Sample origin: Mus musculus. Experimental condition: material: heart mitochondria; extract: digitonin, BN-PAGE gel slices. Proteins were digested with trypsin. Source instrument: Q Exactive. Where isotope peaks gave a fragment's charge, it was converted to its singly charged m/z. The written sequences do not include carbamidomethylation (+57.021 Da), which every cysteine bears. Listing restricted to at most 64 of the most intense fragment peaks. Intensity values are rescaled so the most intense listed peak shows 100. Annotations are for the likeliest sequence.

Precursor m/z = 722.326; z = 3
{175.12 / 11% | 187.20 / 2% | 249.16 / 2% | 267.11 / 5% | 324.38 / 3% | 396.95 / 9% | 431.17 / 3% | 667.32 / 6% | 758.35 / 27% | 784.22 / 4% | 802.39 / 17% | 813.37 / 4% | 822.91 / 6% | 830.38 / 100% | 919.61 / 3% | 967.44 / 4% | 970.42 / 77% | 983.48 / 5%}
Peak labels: y1+ 175.12; y6+ 758.35; y8+ 970.42; b5+ 667.32; b6+ 830.38; b7+ 967.44; b6-NH3+ 813.37; a6+ 802.39
Proposed peptide: RFFESYHEVPDGTQCHR
Confidence: highly likely
Runners-up: nothing close
Modifications: only the fixed ones
Chemical formula: C94H133N29O29S
Monoisotopic mass: 2163.9545 Da
Explained intensity: 85%
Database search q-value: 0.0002
Organism: Mus musculus
Neutral mass: 2163.956 Da
Stretches of unproven order: R1-S5, E8-V9, P10-D11, G12-H16